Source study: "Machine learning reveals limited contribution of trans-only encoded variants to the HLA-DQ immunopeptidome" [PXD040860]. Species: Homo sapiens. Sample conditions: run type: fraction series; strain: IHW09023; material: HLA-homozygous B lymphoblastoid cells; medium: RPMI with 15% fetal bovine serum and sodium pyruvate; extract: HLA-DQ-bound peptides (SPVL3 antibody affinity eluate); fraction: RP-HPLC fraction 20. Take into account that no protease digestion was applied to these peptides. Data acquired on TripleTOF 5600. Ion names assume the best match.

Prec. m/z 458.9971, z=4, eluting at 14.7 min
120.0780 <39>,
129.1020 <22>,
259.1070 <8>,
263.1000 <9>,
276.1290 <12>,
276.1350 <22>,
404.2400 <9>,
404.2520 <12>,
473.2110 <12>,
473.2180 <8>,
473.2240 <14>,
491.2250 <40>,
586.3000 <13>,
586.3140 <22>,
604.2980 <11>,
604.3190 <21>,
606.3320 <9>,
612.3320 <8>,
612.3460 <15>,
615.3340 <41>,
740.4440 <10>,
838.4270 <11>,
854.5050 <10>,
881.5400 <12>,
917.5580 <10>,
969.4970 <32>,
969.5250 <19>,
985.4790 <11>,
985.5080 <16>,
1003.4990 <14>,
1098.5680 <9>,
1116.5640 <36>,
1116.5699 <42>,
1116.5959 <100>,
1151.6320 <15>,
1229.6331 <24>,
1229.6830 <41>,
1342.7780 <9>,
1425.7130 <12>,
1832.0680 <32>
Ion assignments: y4 404.2520, y6 612.3460, y7 740.4440, y9 969.5250, y10 1116.5699, y11 1229.6830, y11++ 615.3340, b2 276.1350, b4 491.2250, b5 604.3190, y10-H2O 1098.5680, y11-H2O++ 606.3320, b2-NH3 259.1070, b4-H2O 473.2110, b5-H2O 586.3000, F immonium 120.0780
Candidates, best first:
#1 FQNTIIFDNKAHSGKI: 0.99
Calculated monoisotopic mass: 1831.9581 Da
Share of listed intensity explained: 43%
Bonds covered: 8 of 15
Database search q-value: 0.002
Organism: Homo sapiens
Observed mass: 1831.959 Da